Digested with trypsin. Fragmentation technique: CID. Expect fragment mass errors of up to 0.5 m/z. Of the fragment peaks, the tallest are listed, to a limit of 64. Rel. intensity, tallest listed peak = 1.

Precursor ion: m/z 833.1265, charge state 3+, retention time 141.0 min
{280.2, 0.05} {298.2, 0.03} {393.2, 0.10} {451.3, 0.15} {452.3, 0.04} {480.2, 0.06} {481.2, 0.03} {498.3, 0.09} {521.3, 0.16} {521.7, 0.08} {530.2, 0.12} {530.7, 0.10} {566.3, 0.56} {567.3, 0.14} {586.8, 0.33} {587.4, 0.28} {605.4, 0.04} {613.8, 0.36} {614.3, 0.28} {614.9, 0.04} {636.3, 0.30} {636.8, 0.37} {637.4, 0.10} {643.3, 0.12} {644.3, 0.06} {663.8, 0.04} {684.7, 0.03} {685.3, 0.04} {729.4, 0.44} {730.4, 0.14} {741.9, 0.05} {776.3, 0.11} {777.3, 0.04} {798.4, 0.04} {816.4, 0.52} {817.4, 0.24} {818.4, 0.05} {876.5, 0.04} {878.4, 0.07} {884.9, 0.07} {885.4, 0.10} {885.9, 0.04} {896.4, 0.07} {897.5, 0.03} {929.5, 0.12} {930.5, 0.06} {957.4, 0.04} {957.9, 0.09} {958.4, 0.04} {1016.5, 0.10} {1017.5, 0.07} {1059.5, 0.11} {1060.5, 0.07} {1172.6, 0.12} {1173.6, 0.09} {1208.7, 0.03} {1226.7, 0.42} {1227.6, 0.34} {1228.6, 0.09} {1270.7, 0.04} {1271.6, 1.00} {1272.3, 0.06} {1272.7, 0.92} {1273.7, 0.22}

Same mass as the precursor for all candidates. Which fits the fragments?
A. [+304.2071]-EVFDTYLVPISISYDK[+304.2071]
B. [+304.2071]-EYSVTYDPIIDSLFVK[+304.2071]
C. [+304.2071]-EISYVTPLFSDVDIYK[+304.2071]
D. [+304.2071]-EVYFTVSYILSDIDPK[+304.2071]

Select A ([+304.2071]-EVFDTYLVPISISYDK[+304.2071]).

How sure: 0.99
Fragment matches:
- y(1), 451.3
- y(1) isotope, 452.3
- y(2), 566.3
- y(2) isotope, 567.3
- b(7) 2+, 586.8
- y(8) 2+, 613.8
- b(8) 2+, 636.8
- y(9) 2+, 663.8
- b(9) 2+, 684.7
- y(3), 729.4
- y(3) isotope, 730.4
- y(4)-H2O, 798.4
- y(4), 816.4
- y(4) isotope, 817.4
- b(5)-H2O, 878.4
- b(13) 2+, 885.4
- b(5), 896.4
- b(5) isotope, 897.5
- y(5), 929.5
- y(5) isotope, 930.5
- y(6), 1016.5
- y(6) isotope, 1017.5
- b(6), 1059.5
- b(6) isotope, 1060.5
- b(7), 1172.6
- b(7) isotope, 1173.6
- y(8)-H2O, 1208.7
- y(8), 1226.7
- y(8) isotope, 1227.6
- b(8), 1271.6